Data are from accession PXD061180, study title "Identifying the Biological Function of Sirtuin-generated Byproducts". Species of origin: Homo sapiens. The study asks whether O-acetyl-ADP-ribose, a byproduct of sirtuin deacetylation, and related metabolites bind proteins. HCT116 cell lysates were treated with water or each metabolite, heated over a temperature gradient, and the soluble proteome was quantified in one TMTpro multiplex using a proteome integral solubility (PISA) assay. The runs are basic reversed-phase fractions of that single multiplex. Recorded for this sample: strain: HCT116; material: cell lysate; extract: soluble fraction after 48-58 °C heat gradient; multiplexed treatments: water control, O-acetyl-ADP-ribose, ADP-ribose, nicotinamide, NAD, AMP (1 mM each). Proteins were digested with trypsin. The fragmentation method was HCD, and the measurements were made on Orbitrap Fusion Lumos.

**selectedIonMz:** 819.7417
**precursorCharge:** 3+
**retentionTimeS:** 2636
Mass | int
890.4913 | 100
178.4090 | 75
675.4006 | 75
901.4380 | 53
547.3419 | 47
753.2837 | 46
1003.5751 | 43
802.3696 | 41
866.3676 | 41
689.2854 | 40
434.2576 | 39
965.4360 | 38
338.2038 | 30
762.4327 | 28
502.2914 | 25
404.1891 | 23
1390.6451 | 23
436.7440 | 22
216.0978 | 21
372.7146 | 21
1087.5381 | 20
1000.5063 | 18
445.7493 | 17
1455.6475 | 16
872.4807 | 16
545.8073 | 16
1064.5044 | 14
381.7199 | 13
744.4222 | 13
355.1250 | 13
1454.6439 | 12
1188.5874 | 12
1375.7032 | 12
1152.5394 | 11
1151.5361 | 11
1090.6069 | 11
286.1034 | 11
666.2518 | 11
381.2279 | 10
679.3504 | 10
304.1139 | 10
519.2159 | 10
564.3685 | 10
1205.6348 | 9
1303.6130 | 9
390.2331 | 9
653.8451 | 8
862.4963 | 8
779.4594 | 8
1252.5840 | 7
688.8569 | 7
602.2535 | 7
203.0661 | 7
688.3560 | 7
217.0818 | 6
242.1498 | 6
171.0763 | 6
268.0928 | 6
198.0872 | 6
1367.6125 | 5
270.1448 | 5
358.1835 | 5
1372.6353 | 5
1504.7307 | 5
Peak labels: 404.1891 = y_3 +NS[Formyl]R, 519.2159 = y_4 +D, 666.2518 = y_5 +M[Oxidation], 753.2837 = y_6 +S, 866.3676 = y_7 +L, 965.4360 = y_8 +V, 1064.5044 = y_9 +V, 1151.5361 = y_10 +S, 1252.5840 = y_11 +T, 1367.6125 = y_12 +D, 1454.6439 = y_13 +S, 434.2576 = b_1 +[TMTpro]-E, 547.3419 = b_2 +L, 675.4006 = b_3 +Q, 762.4327 = b_4 +S, 890.4913 = b_5 +Q, 1003.5751 = b_6 +I, 1090.6069 = b_7 +S, 1205.6348 = b_8 +D, 602.2535 = y_5-CH4SO, 689.2854 = y_6-CH4SO, 802.3696 = y_7-CH4SO, 901.4380 = y_8-CH4SO, 1000.5063 = y_9-CH4SO, 1087.5381 = y_10-CH4SO, 1188.5874 = y_11-CH4SO, 1303.6130 = y_12-CH4SO, 1390.6451 = y_13-CH4SO, 744.4222 = b_4-H2O, 872.4807 = b_5-H2O, 1375.7032 = b_10-H2O, 862.4963 = a_5, 198.0872 = internal QS-H2O, 203.0661 = internal SD, 216.0978 = internal QS, 217.0818 = internal DT, 242.1498 = internal LQ, 286.1034 = internal SDT-H2O, 304.1139 = internal SDT, 1152.5394 = y_10 13C, 1455.6475 = y_13 13C
Interpretation: [TMTpro]-ELQSQISDTSVVLSM[Oxidation]DNS[Formyl]R, probability 85%
Modified residues: a TMTpro tag on the N-terminus, oxidation on M15 and formylation on S18
Formula: C94[13C]7H170N26[15N]2O40S
Matched intensity: 74%
Cleavages seen: 16 of 18